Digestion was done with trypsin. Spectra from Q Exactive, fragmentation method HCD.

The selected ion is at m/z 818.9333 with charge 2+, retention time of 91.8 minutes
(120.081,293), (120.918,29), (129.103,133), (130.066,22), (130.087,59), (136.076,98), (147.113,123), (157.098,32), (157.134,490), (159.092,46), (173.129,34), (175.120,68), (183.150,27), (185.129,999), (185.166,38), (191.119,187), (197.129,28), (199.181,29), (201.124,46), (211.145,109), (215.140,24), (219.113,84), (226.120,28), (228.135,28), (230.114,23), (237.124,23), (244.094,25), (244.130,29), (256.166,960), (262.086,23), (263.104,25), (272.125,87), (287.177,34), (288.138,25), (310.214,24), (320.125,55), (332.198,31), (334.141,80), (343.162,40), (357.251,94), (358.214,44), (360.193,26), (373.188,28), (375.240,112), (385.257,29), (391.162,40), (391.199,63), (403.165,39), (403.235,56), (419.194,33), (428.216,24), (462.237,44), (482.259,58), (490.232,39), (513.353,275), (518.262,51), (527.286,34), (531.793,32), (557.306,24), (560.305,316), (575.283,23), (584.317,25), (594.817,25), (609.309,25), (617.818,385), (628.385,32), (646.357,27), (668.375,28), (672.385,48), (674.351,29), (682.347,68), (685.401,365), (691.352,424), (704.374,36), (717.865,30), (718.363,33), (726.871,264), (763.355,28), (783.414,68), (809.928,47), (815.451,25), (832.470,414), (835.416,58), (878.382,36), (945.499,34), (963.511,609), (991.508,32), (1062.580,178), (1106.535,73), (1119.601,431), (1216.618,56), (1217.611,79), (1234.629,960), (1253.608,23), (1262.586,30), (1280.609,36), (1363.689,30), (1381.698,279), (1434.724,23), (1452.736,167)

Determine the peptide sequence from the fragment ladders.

The uncharged mass of the precursor at m/z 818.9333 (2+) is 1635.852 Da.

y-ion series, C-terminus onward, starting at 19.018 (water plus a proton):
y1 147.113: +128.095 = K
y3 357.251: +210.138 = a gap (could be L/I + P, in either order)
y4 513.353: +156.102 = R
y5 628.385: +115.032 = D
y6 685.401: +57.016 = G
y7 832.470: +147.069 = F
y8 963.511: +131.041 = M
y9 1062.580: +99.069 = V
y10 1119.601: +57.021 = G
y11 1234.629: +115.028 = a gap consistent with D
y12 1381.698: +147.069 = F
y13 1452.736: +71.038 = A
The last y ion falls 184.12 short of MH+, which corresponds to a gap (could be A + L/I, in either order)

Reading from the N-terminal end, the b series starts at a proton (1.007):
b2 185.129: +184.122 = a gap (could be A + L/I, in either order)
b3 256.166: +71.037 = A
b4 403.235: +147.069 = F
b5 518.262: +115.027 = a gap consistent with D
b6 575.283: +57.021 = G
b7 674.351: +99.068 = V
b? 1280.609: +606.258 = a gap that this step does not resolve
The last b ion falls 338.24 short of MH+ minus water, which corresponds to a gap that this step does not resolve

Partial sequence: [gap 184.122]AF[gap 115.027]GVMFGDR[gap 210.138]K.

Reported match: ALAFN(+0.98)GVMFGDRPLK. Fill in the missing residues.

AL weighs 184.121, for the gap of 184.122.
N(+0.98) weighs 115.027, for the gap of 115.027.
PL weighs 210.137, for the gap of 210.138.
Total: 1635.844 Da calculated, 1635.852 Da from the precursor.

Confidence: 0.99
Identified fragments: y1 (147.11), y3 (357.25), y4 (513.35), y5 (628.39), y6 (685.40), y7 (832.47), y8 (963.51), y8 2+ (482.26), y9 (1062.58), y9 2+ (531.79), y10 (1119.60), y10 2+ (560.31), y11 (1234.63), y11 2+ (617.82), y12 (1381.70), y12 2+ (691.35), y13 (1452.74), y13 2+ (726.87), y14 2+ (783.41), b2 (185.13), b3 (256.17), b4 (403.24), b5 (518.26), b6 (575.28), b7 (674.35), b12 (1280.61), y1-H2O (129.10), y1-NH3 (130.09), y6-NH3 (668.38), y7-NH3 (815.45), y8-H2O (945.50), y11-H2O (1216.62), y11-NH3 (1217.61), y11-NH3 2+ (609.31), y12-H2O (1363.69), y12-H2O 2+ (682.35), y13-H2O (1434.72), y13-H2O 2+ (717.87), y13-NH3 2+ (718.36), a2 (157.13), a4 (375.24), a7 (646.36), p-H2O 2+ (809.93), internal-GV (157.10), internal-PL-CO (183.15), internal-AF-CO (191.12), internal-PL (211.15), internal-AF (219.11), internal-FN(+0.98) (263.10), internal-N(+0.98)GV (272.13), internal-GVM (288.14), internal-FN(+0.98)G (320.13), internal-LAF (332.20), internal-AFN(+0.98) (334.14), internal-AFN(+0.98)G (391.16), internal-N(+0.98)GVM (403.17), internal-FN(+0.98)GV (419.19), immonium F (120.08)